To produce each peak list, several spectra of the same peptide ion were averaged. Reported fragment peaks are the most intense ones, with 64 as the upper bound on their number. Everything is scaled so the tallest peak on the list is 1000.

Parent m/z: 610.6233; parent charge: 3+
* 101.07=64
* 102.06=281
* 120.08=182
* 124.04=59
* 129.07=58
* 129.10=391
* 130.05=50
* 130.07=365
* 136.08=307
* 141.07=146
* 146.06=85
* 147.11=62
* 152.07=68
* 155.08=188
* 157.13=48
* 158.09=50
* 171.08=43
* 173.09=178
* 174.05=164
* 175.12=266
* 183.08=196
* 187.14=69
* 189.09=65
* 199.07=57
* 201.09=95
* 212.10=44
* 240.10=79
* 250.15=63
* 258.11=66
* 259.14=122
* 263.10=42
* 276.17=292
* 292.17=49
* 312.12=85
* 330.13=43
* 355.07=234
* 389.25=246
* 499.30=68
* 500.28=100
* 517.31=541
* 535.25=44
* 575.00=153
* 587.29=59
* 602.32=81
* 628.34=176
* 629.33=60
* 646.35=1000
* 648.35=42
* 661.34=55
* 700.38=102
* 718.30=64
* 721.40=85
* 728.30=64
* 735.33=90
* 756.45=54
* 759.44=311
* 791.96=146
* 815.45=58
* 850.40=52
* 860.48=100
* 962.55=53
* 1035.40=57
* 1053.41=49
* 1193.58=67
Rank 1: EAEYKDW(triox)TIEQITR - 0.99
Modifications: trioxidation on W7; Formula: C79H120N20O30; Theoretical neutral mass: 1828.8479 Da; Bond coverage: 9 of 13; Protein match: Tryptophanase (tnaA, P0A853); Order taken from the database: E1-A2, Y4-W7
Fragment matches:
* 646.35 = y5
* 517.31 = y4
* 759.44 = y6
* 136.08 = imm. Y
* 276.17 = y2
* 102.06 = a1
* 175.12 = y1
* 389.25 = y3
* 183.08 = b2-H2O
* 173.09 = a2
* 628.34 = y5-H2O
* 259.14 = y2-NH3
* 860.48 = y7
* 500.28 = y4-NH3
* 201.09 = b2
* 312.12 = b3-H2O
* 240.10 = int. EQ-H2O
* 499.30 = y4-H2O
* 258.11 = int. EQ
* 718.30 = b6-H2O
* 101.07 = imm. Q
* 250.15 = y4-H2O++
* 629.33 = y5-H2O M+1
* 158.09 = y1-NH3
* 292.17 = int. YK
* 1053.41 = b8-H2O
* 330.13 = b3

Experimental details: Sampled organism(s): Escherichia coli. The experiment used HCD for fragmentation.